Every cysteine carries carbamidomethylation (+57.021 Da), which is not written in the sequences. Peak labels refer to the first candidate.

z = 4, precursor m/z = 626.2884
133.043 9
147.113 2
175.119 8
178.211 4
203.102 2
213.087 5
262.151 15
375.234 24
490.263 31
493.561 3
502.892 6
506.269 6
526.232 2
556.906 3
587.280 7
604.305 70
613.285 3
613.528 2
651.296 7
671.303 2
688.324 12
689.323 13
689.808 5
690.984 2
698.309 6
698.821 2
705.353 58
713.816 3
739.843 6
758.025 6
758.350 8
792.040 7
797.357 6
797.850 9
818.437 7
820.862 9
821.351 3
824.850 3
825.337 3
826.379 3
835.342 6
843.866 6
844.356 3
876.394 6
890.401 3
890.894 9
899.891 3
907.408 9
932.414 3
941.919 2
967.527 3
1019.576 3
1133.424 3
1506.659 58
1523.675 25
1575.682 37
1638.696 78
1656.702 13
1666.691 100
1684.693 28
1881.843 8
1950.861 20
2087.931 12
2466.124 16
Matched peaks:
* 175.12 = y1 +R
* 262.15 = y2 +S
* 375.23 = y3 +L
* 490.26 = y4 +D
* 604.31 = y5 +N
* 705.35 = y6 +T
* 818.44 = y7 +L
* 907.41 = y14^2+
* 1950.86 = y15 +H
* 2087.93 = y16 +H
* 758.03 = y18^3+ +LA
* 698.31 = b11^2+
* 1684.69 = b13 +EC
* 587.28 = y5-NH3
* 688.32 = y6-NH3
* 213.09 = b2-H2O
* 689.32 = b11-H2O^2+
* 689.81 = b11-NH3^2+
* 1506.66 = b12-H2O
* 1666.69 = b13-H2O
* 890.40 = b14-H2O^2+
* 890.89 = b14-NH3^2+
* 203.10 = a2
* 1656.70 = a13
* 133.04 = imm(C(cam))
Hits:
  ETLAHHYEREEECLTNDLSR 99%
Monoisotopic mass: 2501.1241 Da | Precursor mass error: +0.2 ppm | Bond coverage: 12 of 19 | Precursor neutral mass: 2501.124 Da

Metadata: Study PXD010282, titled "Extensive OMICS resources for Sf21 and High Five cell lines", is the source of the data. Species listed for the study: Spodoptera frugiperda and Trichoplusia ni. The sample: strain: High Five; material: cells; extract: tryptic peptides, high pH reversed-phase prefractionated; method: MaxQuant Andromeda peak list, HCD FTMS. Protease: trypsin. The peak lists were processed by MaxQuant, which moves fragments of known charge to their 1+ m/z.